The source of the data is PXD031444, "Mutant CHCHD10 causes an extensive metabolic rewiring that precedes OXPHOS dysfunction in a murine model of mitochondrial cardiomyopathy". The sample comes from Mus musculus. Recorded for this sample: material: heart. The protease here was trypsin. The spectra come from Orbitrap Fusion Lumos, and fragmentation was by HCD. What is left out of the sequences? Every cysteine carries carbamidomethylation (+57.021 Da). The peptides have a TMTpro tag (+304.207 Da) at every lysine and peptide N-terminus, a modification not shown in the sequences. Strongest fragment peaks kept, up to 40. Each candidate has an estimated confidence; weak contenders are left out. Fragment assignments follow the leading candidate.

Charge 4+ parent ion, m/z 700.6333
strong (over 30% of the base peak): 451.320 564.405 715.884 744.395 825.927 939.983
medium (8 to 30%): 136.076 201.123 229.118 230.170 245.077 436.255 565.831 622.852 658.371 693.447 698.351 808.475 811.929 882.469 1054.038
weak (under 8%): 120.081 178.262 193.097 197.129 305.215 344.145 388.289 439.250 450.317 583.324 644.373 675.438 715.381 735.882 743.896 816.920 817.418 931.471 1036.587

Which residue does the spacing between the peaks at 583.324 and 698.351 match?
Between the peaks lies a gap of 115.027, matching aspartate (D), for which the residue mass is 115.027.

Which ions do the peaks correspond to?
120.081 imm. F; 136.076 imm. Y; 201.123 ID-CO internal; 229.118 ID internal; 245.077 DE internal; 305.215 tag ion; 344.145 DLD internal; 436.255 b(1); 451.320 y(1); 564.405 y(2); 565.831 b(4)++; 583.324 b(2); 622.852 b(5)++; 658.371 b(6)++; 675.438 y(3)-H2O; 693.447 y(3); 698.351 b(3); 715.884 b(7)++; 735.882 b(8)-NH3++; 744.395 b(8)++; 808.475 y(4); 816.920 b(9)-H2O++; 817.418 b(9)-NH3++; 825.927 b(9)++; 882.469 b(10)++; 931.471 b(11)-NH3++; 939.983 b(11)++; 1036.587 y(6); 1054.038 b(13)++

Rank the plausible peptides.
1) MFDKNADGYIDLDELK (confidence 99%)

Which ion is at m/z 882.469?
Assignment for m/z 882.469: b(10)++, i.e. the first 10 residues (MFDKNADGYI), charge 2+.

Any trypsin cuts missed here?
Missed cleavages: 1; C-terminal to K4.